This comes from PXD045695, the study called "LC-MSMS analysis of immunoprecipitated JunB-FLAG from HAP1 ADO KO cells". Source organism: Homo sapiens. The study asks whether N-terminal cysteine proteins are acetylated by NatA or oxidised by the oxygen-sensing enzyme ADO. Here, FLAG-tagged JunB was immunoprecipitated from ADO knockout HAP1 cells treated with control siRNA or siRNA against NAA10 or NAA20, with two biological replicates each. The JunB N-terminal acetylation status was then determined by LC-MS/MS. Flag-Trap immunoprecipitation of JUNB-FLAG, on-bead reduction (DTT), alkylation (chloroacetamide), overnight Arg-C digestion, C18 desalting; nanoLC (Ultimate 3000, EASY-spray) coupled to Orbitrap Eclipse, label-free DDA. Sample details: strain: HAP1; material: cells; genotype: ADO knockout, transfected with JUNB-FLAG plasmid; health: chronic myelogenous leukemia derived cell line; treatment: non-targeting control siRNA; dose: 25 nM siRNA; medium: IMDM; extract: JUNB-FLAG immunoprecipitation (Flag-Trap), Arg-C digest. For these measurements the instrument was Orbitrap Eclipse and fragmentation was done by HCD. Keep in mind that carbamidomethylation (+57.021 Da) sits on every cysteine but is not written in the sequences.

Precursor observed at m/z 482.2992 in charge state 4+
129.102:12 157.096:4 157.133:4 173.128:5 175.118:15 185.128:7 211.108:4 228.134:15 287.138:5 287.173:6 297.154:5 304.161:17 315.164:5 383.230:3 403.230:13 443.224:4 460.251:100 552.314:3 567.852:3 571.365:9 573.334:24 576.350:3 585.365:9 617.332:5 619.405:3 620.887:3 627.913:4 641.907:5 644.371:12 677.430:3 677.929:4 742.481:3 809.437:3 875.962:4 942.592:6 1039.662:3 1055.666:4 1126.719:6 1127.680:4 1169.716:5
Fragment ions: y1 +R = 175.118, y2 +E = 304.161, y3 +V = 403.230, y4 +G = 460.251, y5 +L = 573.334, y5(2+) = 287.173, y6 +A = 644.371, b2 +LN = 228.134, b3 +S = 315.164, b11 = 1169.716, b11(2+) = 585.365, b12(2+) +L = 641.907, b13(2+) +A = 677.430, y2-17 = 287.138, y4-17 = 443.224, b2-17 = 211.108, b3-18 = 297.154, int(GV-28) = 129.102, int(GV) = 157.096, int(IA-28) = 157.133, int(IA) = 185.128, b13(2+) 13C = 677.929
Peptide matches:
  LNSIKKLSTIALALGVER: near certain, 99%
Mods: none | Theoretical neutral mass: 1925.1673 Da | Mass error: +0.2 ppm | Cleavages seen: 9 of 17 | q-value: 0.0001